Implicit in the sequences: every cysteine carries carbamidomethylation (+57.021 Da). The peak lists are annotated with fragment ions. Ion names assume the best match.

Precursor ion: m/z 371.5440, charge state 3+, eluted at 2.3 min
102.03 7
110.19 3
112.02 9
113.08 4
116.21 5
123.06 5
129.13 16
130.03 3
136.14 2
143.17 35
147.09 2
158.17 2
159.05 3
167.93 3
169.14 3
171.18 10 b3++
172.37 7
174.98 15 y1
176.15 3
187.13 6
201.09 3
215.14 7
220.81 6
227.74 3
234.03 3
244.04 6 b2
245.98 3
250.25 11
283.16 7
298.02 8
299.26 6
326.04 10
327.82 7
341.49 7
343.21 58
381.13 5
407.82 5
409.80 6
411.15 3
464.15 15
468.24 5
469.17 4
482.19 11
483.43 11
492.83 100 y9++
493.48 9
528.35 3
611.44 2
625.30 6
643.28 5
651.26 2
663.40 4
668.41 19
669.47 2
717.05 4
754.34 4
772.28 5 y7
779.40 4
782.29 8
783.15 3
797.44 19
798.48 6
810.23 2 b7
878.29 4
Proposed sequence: KDPLEARAGR
Est. probability: 0.98
Mods: none
Theoretical neutral mass: 1111.6098 Da
Intensity explained: 24%
Bonds covered: 5 of 9

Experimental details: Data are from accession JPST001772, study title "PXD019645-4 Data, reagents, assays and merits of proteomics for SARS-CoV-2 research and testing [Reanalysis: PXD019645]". The enzyme used for digestion was trypsin. The spectra were recorded on Orbitrap Fusion Lumos. Fragment masses are of low resolution, good to about 0.5 m/z.